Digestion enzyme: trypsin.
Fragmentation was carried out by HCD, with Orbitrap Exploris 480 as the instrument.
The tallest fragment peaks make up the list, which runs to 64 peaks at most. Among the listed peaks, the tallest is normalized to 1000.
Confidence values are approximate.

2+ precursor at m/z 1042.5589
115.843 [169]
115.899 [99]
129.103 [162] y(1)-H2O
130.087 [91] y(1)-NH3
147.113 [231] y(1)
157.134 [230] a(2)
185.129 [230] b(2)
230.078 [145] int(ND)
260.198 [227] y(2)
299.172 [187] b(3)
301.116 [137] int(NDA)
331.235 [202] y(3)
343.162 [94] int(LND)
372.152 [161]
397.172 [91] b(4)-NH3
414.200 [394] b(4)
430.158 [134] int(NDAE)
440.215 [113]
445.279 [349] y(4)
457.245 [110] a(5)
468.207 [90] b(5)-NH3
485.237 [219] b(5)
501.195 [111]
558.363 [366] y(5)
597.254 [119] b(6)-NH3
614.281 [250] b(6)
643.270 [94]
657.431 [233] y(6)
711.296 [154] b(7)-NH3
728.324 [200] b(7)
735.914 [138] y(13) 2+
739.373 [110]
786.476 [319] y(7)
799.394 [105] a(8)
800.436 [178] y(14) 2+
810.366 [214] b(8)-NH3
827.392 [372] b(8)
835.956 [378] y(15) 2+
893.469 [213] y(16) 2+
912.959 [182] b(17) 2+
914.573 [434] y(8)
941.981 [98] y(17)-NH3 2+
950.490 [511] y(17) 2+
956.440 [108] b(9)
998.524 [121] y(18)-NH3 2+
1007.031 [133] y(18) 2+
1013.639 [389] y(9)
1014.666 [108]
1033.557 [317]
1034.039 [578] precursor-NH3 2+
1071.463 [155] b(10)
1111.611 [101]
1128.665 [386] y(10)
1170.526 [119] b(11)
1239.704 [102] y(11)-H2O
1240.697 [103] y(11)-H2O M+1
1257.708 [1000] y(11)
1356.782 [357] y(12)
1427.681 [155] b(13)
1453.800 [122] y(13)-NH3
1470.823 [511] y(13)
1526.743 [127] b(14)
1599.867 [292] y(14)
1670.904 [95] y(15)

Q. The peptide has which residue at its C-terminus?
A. Lysine, i.e. K.

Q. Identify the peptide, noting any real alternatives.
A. ALNDAENVEDVKEVLNAIK [99%]

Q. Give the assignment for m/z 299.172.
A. m/z 299.172 = b(3); the first 3 residues (ALN), charge 1+.

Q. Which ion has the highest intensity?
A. The signal at m/z 1257.708 is annotated y(11): the last 11 residues (EDVKEVLNAIK), charge 1+.